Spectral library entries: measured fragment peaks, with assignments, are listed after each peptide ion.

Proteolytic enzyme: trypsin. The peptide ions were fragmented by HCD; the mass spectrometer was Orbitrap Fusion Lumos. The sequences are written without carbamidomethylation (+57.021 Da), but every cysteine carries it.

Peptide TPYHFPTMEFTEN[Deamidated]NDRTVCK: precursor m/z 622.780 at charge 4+
(120.081, 35) immonium F; (129.103, 8) y1-H2O;
(130.065, 9); (133.043, 10) immonium C(cam);
(136.076, 8) immonium Y; (147.113, 19) y1;
(171.114, 9) a2; (173.129, 10) TV-CO internal;
(175.119, 8); (178.216, 9);
(178.234, 11); (185.165, 16);
(187.072, 7); (199.108, 10) b2;
(199.181, 8); (201.124, 11) TV internal;
(237.124, 8); (247.146, 8);
(249.125, 8) FT internal; (261.092, 9) ME internal;
(262.141, 15); (300.156, 45);
(301.129, 7) YH internal; (307.147, 19) y2;
(363.181, 9) b6-H2O(2+); (367.237, 8);
(372.183, 7) b6(2+); (375.225, 17);
(400.195, 10); (408.711, 7);
(413.701, 14) b7-H2O(2+); (422.704, 11) b7(2+);
(476.202, 11); (479.225, 8) b8-H2O(2+);
(485.274, 9); (493.220, 6);
(499.235, 9) b4; (502.231, 6);
(504.236, 13) y8(2+); (545.258, 9) PYHF internal;
(560.977, 9); (568.753, 24) y9(2+);
(587.247, 10); (590.318, 8);
(598.281, 8); (604.275, 17);
(607.282, 30); (607.792, 12);
(614.949, 7) y15(3+); (615.278, 8) y15(3+) 13C;
(618.294, 10); (618.533, 13) precursor-NH3(4+);
(618.784, 10) precursor-NH3(4+) 13C; (619.279, 72) y10(2+);
(628.288, 10) b5-H2O; (646.299, 32) b5;
(683.810, 12) y11-H2O(2+); (692.315, 8);
(692.815, 83) y11(2+); (709.654, 8) y17(3+);
(717.391, 8); (732.394, 8);
(743.356, 9) b6; (748.326, 28) y12-H2O(2+);
(748.848, 11); (756.374, 7);
(756.856, 9); (757.333, 56) y12(2+);
(759.464, 14); (765.407, 8);
(796.688, 11); (812.360, 9);
(815.428, 6); (822.863, 28) y13(2+);
(826.394, 17) b7-H2O; (831.462, 100);
(844.394, 25) b7; (845.412, 17);
(860.464, 9); (872.537, 7);
(873.380, 12) y14(2+); (873.882, 14) y14(2+) 13C;
(874.404, 7) y7-H2O; (884.450, 7);
(890.892, 9); (892.441, 7) y7;
(913.395, 10) y15-NH3(2+); (921.917, 18) y15(2+);
(944.541, 27); (947.444, 14) a8;
(958.487, 7); (975.445, 11) b8;
(995.929, 8); (1007.466, 11) y8;
(1011.954, 8); (1044.544, 8);
(1059.640, 6); (1078.504, 9);
(1104.496, 16) b9; (1237.548, 7) y10
Est. probability: 0.90
Close rivals: TPYHFPTMEFTENN[Deamidated]DRTVCK (prob. 0.10)

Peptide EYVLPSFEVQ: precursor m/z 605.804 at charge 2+
(115.625, 4); (120.081, 18) immonium F;
(130.050, 40) y1-NH3; (136.076, 11) immonium Y;
(147.077, 100) y1; (147.113, 4);
(148.445, 35); (148.457, 9);
(148.466, 8); (157.133, 6);
(175.119, 9); (178.227, 14);
(183.112, 8); (201.125, 5);
(212.359, 5); (246.146, 44) y2;
(247.108, 5); (265.119, 29) a2;
(275.100, 9); (277.119, 6) FE internal;
(293.115, 43) b2; (304.166, 5);
(304.336, 5); (314.150, 9) PSF-H2O internal;
(332.163, 6) PSF internal; (346.178, 11);
(374.171, 24) b3-H2O; (376.188, 6) FEV internal;
(382.408, 5); (392.181, 40) b3;
(433.210, 11); (443.193, 7);
(451.238, 5); (461.204, 64) PSFE internal;
(505.268, 10) b4; (532.282, 8);
(542.262, 7); (558.273, 6);
(560.274, 38) PSFEV internal; (564.317, 7);
(574.291, 9); (673.350, 9);
(689.328, 11); (706.347, 39) y6;
(723.021, 6); (753.324, 8);
(793.390, 7); (794.375, 9);
(819.435, 14) y7; (836.425, 7) b7;
(852.377, 14); (879.423, 8);
(949.530, 8); (965.466, 11) b8;
(1010.544, 13)
Est. probability: 0.99

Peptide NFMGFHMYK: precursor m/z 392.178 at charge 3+
(110.072, 38) immonium H; (120.081, 100) immonium F;
(127.051, 16); (129.103, 45) y1-H2O;
(130.065, 9); (130.087, 40) y1-NH3;
(136.076, 18) immonium Y; (145.061, 5);
(147.113, 63) y1; (149.023, 7);
(172.076, 6); (173.056, 7);
(175.087, 30); (175.119, 4);
(177.103, 46); (178.230, 9);
(189.069, 6); (189.102, 6);
(193.108, 7); (200.071, 26);
(201.124, 4); (203.119, 30);
(205.097, 6); (207.113, 6);
(215.139, 5); (217.099, 20);
(228.066, 12); (234.098, 4);
(234.125, 54) a2; (241.097, 38);
(245.094, 14) b2-NH3; (251.122, 19);
(260.198, 21); (262.118, 6) b2;
(262.152, 7); (263.784, 5);
(266.793, 10); (267.118, 14);
(269.108, 26); (282.793, 20);
(283.103, 15); (285.134, 6);
(286.118, 10); (289.102, 18);
(289.643, 49) y4(2+); (291.628, 5);
(301.631, 4); (306.125, 4);
(310.177, 39) y2; (324.147, 16);
(331.112, 16); (336.635, 19);
(342.158, 54) GFH internal; (350.632, 11);
(350.823, 25); (357.492, 8);
(359.107, 18); (363.176, 26) y5(2+);
(373.282, 6); (374.168, 11);
(374.825, 9); (380.827, 34);
(414.162, 6); (416.125, 4);
(416.181, 5); (427.038, 4);
(432.172, 9) b4-H2O; (436.231, 5);
(441.218, 48) y3; (445.202, 12);
(450.185, 6) b4; (457.210, 25) y7(2+);
(460.312, 6); (469.051, 8);
(473.199, 44) MGFH internal; (485.063, 5);
(487.064, 13); (506.688, 5);
(528.241, 5); (535.208, 8);
(549.315, 12); (560.270, 7) y4-H2O;
(563.205, 6); (576.250, 4);
(578.278, 50) y4; (604.240, 9);
(608.267, 9); (630.254, 5);
(636.242, 14); (636.364, 21);
(637.260, 5); (654.273, 6);
(700.256, 16); (725.348, 14) y5;
(767.311, 8); (782.368, 58) y6;
(782.523, 4); (792.353, 4);
(913.410, 9) y7; (923.399, 5)
Est. probability: 0.99